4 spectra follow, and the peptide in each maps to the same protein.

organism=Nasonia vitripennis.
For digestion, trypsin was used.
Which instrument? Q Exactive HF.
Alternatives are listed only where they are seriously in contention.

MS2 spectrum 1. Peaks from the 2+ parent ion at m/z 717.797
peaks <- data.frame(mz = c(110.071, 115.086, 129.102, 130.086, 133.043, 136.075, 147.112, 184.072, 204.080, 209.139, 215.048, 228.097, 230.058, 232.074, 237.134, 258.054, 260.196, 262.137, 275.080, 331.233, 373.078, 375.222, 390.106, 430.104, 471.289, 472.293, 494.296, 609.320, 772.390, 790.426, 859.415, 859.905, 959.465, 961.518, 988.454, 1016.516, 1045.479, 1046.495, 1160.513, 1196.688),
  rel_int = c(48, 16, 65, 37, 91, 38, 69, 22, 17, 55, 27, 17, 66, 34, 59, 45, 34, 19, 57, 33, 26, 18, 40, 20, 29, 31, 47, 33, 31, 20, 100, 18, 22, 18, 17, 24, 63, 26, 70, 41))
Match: C[Carbamidomethyl]NDGESYDYALK [0.99]
Ion assignments:
129.102 y1-H2O
130.086 y1-NH3
133.043 a1
136.075 imm. Y
147.112 y1
258.054 b2-NH3
260.196 y2
275.080 b2
331.233 y3
373.078 b3-NH3
390.106 b3
430.104 b4-NH3
494.296 y4
609.320 y5
772.390 y6
859.415 y7
988.454 y8
1045.479 y9
1160.513 y10

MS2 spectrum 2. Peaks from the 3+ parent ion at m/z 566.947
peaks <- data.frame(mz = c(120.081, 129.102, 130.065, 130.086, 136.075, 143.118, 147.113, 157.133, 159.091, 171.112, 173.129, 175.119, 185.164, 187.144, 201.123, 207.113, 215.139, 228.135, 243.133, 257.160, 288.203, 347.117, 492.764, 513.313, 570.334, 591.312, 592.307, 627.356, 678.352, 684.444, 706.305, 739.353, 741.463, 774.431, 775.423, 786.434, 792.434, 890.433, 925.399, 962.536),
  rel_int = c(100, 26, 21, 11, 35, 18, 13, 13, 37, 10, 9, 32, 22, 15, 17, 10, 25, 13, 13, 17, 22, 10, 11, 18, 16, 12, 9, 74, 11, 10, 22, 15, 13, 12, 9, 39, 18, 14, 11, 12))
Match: LEEHTEWFGGPQLR [0.99]
Ion assignments:
120.081 imm. F
159.091 imm. W
175.119 y1
215.139 a2
243.133 b2
257.160 y4++
288.203 y2
513.313 y4
570.334 y5
627.356 y6
774.431 y7
925.399 b7

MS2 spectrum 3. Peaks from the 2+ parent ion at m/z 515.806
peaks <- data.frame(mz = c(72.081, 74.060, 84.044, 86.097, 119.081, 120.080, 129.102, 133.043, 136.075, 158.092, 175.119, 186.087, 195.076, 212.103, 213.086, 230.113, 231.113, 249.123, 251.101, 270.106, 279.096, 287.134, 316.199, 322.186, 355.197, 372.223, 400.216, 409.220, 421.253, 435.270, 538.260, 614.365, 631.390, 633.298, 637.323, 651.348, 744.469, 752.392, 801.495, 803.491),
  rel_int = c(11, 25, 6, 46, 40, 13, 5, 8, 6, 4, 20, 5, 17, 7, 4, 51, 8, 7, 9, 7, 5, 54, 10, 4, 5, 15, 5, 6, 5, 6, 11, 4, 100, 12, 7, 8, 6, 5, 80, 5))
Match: TQGLPIFVR [0.99]
Ion assignments:
72.081 imm. V
74.060 a1
84.044 imm. Q-NH3
86.097 imm. L/I
120.080 imm. F
158.092 y1-NH3
175.119 y1
186.087 int QG
212.103 b2-H2O
213.086 b2-NH3
230.113 b2
231.113 b2 isotope
270.106 b3-NH3
287.134 b3
316.199 y5++
372.223 a4
400.216 b4
421.253 y3
614.365 y5-NH3
631.390 y5
744.469 y6
801.495 y7

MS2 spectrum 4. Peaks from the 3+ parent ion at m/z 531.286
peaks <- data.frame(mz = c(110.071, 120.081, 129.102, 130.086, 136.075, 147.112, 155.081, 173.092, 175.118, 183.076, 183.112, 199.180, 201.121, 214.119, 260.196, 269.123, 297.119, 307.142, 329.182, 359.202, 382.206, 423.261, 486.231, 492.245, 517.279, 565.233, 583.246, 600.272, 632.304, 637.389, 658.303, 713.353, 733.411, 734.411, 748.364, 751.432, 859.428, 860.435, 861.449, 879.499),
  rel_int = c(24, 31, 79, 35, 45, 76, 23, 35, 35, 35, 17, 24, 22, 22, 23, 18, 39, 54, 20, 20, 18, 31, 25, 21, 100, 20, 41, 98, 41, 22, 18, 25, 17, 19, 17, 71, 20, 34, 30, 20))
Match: KNDGANLQNTLYIK [0.99]
Ion assignments:
129.102 y1-H2O
130.086 y1-NH3
136.075 imm. Y
147.112 y1
260.196 y2
329.182 int NTL
423.261 y3
486.231 b5
492.245 int NTLY
583.246 b6-NH3
600.272 b6
637.389 y5
713.353 b7
734.411 y6-NH3
751.432 y6
879.499 y7

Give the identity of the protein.
Uncharacterized protein (100123820, A0A7M7G8W7).

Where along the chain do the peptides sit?
KNDGANLQNTLYIK (53-66), LEEHTEWFGGPQLR (125-138), CNDGESYDYALK (335-346), TQGLPIFVR (448-456).

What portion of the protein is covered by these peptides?
8%, that is 49 of 652 residues.